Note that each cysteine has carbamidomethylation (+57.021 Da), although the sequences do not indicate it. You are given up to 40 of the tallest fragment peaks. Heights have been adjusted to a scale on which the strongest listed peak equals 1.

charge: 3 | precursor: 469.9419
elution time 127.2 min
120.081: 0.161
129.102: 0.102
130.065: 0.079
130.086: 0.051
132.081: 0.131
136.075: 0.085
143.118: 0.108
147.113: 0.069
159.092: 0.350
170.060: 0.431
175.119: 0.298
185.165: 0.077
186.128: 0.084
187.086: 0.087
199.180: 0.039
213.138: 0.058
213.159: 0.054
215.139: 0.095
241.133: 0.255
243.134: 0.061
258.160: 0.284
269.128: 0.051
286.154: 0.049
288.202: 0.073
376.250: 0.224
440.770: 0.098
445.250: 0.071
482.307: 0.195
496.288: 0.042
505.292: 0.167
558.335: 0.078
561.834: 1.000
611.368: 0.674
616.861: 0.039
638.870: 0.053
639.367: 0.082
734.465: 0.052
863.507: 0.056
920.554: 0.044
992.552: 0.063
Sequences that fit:
#1 WVLEELRPPIR: 0.99
PTMs: none | Formula: C66H106N18O16 | Calculated mass: 1406.8034 Da | Precursor mass error: +0.3 ppm | Matched intensity: 64% | Backbone bonds with an ion: 8 of 10 | Measured neutral mass: 1406.804 Da | Order not shown by the fragments: L6-R7
Ion assignments: y1 +R = 175.119, y2 +I = 288.202, y4 +PP = 482.307, y6 2+ +LR = 376.250, y7 2+ +E = 440.770, y8 2+ +E = 505.292, y9 2+ +L = 561.834, y10 2+ +V = 611.368, b2 +WV = 286.154, y6-NH3 = 734.465, y7-NH3 = 863.507, y8-NH3 = 992.552, y8-H2O 2+ = 496.288, a2 = 258.160, VL-CO internal = 185.165, VL internal = 213.159, LE-CO internal = 215.139, LE internal = 243.134, Imm-W = 159.092

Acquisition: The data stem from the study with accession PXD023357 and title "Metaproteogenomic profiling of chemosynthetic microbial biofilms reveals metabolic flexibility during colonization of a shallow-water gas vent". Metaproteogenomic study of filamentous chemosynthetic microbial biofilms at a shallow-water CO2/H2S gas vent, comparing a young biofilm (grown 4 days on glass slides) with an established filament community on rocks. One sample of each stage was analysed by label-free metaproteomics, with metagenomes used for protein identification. Recorded for this sample: organism: microbial mat metagenome (Epsilon- and Gammaproteobacteria); material: filamentous microbial biofilm; setting: shallow-water marine gas vent, about 3 m depth; extract: total protein, Laemmli buffer and urea, in-gel trypsin digest; method: label-free nanoLC-MS/MS, C18, Q Exactive HF, data-dependent acquisition. The proteins were cleaved with trypsin.